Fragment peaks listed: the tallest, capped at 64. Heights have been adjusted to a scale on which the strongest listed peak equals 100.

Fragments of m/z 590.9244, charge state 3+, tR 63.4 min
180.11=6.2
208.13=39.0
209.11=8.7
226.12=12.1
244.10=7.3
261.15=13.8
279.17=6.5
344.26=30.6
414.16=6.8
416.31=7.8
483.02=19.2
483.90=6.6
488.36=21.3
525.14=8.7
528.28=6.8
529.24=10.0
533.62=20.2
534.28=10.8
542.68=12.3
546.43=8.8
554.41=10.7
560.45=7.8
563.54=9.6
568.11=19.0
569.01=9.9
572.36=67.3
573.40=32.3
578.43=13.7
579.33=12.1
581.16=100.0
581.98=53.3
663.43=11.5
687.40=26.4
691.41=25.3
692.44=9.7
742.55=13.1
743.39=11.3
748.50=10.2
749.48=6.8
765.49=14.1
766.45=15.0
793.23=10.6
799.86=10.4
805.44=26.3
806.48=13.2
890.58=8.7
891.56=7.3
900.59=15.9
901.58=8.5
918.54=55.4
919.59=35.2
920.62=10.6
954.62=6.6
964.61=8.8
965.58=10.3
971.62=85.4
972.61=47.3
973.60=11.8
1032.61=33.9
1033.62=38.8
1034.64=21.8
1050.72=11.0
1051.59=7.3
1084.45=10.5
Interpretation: GDLC[Carbamidomethyl]EHEENPC[Propionamide]QLR
ID confidence: 40%
Competing matches: something unlisted - 60%
Annotation:
- 416.31: y3 +QLR
- 687.40: y5 +PC[Propionamide]
- 344.26: y5²⁺
- 663.43: y10²⁺
- 799.86: y12²⁺ +LC[Carbamidomethyl]
- 1084.45: b9
- 542.68: b9²⁺
- 742.55: b12²⁺ +PC[Propionamide]Q
- 533.62: b9-H2O²⁺ or y12³⁺
- 572.36: y4-H2O or y13³⁺

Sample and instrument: Species of origin: Homo sapiens. The sample: material: carotid atherosclerotic plaque tissue; clinical group: carotid atherosclerosis; method: SDS-PAGE in-gel tryptic digest, label-free LC-MS/MS; fraction: gel band 2. Protein cleavage by trypsin. Acquired with CID fragmentation. Expect fragment mass errors of up to 0.5 m/z.